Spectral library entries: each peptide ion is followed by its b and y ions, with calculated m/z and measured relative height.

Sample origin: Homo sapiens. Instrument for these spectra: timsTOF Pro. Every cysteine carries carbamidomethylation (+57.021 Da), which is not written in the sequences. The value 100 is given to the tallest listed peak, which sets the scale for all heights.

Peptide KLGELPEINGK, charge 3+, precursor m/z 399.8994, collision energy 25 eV
```text
318.177/43 <y3>
329.182/71 <y6^2>
428.250/100 <b4>
431.261/43 <y4>
541.334/50 <b5>
560.304/20 <y5>
657.357/46 <y6>
```

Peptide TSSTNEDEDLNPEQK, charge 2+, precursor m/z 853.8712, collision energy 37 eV
```text
491.210/62 <b5>
501.267/100 <y4>
615.310/73 <y5>
620.252/36 <b6>
728.394/46 <y6>
735.279/47 <b7>
843.421/31 <y7>
864.322/38 <b8>
972.463/7 <y8>
979.349/38 <b9>
1087.490/45 <y9>
1206.476/26 <b11>
1216.533/22 <y10>
1330.576/20 <y11>
1432.571/31 <b13>
1560.630/42 <b14>
```

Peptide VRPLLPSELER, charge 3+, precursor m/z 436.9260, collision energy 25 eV
```text
256.177/42 <b2>
273.648/24 <y4^2>
290.202/26 <b5^2>
304.162/11 <y2>
338.729/18 <b6^2>
353.230/14 <b3>
365.690/19 <y6^2>
417.246/22 <y3>
466.314/70 <b4>
546.288/31 <y4>
579.398/38 <b5>
605.351/16 <y10^2>
633.320/100 <y5>
730.373/51 <y6>
843.457/8 <y7>
892.525/10 <b8>
```

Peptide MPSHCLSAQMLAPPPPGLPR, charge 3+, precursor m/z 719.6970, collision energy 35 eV
```text
367.221/52 <y7^2>
415.748/64 <y8^2>
442.277/55 <y4>
506.721/45 <b9^2>
539.330/100 <y5>
572.241/76 <b10^2>
628.783/52 <b11^2>
636.383/87 <y6>
637.358/28 <y12^2>
664.301/45 <b12^2>
726.306/43 <b6>
733.436/79 <y7>
813.338/5 <b7>
830.488/91 <y8>
884.375/11 <b8>
901.525/39 <y9>
1012.434/20 <b9>
1014.609/11 <y10>
1143.474/27 <b10>
1327.596/25 <b12>
```

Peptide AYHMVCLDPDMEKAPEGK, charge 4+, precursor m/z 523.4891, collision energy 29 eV
```text
301.641/90 <b5^2>
372.167/84 <b3>
379.706/88 <y7^2>
430.230/22 <y4>
445.226/64 <y8^2>
501.267/72 <y5>
503.207/44 <b4>
544.239/41 <b9^2>
551.266/100 <y10^2>
602.276/54 <b5>
608.779/96 <y11^2>
629.362/50 <y6>
758.404/22 <y7>
762.306/55 <b6>
794.871/55 <y14^2>
889.445/92 <y8>
1004.472/73 <y9>
1101.525/59 <y10>
```

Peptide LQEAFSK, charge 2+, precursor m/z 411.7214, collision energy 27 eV
```text
234.145/100 <y2>
242.150/56 <b2>
371.193/74 <b3>
381.213/55 <y3>
452.250/93 <y4>
581.293/74 <y5>
709.352/61 <y6>
```

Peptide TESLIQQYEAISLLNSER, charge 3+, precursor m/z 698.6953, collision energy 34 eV
```text
309.664/52 <y5^2>
318.130/39 <b3>
366.206/100 <y6^2>
391.194/49 <y3>
431.214/44 <b4>
466.264/39 <y8^2>
505.237/44 <y4>
544.298/64 <b5>
618.321/74 <y5>
672.356/30 <b6>
731.405/57 <y6>
800.415/33 <b7>
818.437/63 <y7>
931.521/32 <y8>
932.494/32 <y16^2>
963.478/34 <b8>
1002.558/32 <y9>
1092.521/24 <b9>
1131.600/15 <y10>
1163.558/32 <b10>
1294.664/6 <y11>
```

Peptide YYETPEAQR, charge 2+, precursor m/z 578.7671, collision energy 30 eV
```text
456.177/53 <b3>
503.257/57 <y4>
557.224/47 <b4>
600.310/37 <y5>
701.358/100 <y6>
830.400/25 <y7>
993.464/63 <y8>
```

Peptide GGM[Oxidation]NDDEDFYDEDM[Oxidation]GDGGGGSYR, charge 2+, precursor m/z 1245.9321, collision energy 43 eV
```text
425.214/59 <y3>
482.236/100 <y4>
491.155/83 <b5>
539.257/50 <y5>
606.182/64 <b6>
653.300/57 <y7>
768.327/67 <y8>
825.349/64 <y9>
850.252/71 <b8>
997.320/19 <b9>
1087.411/46 <y11>
1160.384/53 <b10>
1216.453/42 <y12>
1331.480/31 <y13>
1519.480/68 <b13>
1641.612/23 <y15>
```

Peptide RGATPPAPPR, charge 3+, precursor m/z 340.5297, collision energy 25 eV
```text
272.172/59 <y2>
285.167/8 <b3>
369.224/100 <y3>
386.215/84 <b4>
440.262/62 <y4>
537.314/72 <y5>
```

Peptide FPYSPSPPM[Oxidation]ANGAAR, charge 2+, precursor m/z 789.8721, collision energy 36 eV
```text
408.192/40 <b3>
495.224/100 <b4>
559.295/45 <y6>
679.309/64 <b6>
706.330/59 <y7>
776.361/80 <b7>
873.414/53 <b8>
900.436/63 <y9>
```

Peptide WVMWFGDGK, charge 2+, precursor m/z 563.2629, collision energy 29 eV
```text
286.155/8 <b2>
376.183/38 <y4>
523.251/100 <y5>
709.330/54 <y6>
840.371/60 <y7>
939.439/41 <y8>
```